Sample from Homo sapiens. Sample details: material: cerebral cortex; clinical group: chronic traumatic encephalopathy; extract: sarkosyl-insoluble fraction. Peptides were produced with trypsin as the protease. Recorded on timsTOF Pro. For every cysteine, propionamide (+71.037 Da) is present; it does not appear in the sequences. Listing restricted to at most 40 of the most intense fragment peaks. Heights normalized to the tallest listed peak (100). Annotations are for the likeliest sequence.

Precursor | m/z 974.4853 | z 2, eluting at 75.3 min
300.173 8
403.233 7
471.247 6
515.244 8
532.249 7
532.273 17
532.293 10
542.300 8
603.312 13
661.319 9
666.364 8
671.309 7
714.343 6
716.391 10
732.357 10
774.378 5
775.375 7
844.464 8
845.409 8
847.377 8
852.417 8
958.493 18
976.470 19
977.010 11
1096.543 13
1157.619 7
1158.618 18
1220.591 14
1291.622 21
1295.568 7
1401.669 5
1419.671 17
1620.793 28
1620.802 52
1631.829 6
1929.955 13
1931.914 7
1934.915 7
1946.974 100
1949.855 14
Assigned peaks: y7 774.378; y8 845.409; y9 958.493; y9-NH3^2 471.247
Best candidate: LIDLEMTCLAQDPTASR
Confidence: 60%
Close rivals: GGNVPQLDAPISQFYADR (15%)
The evidence is split between these peptides.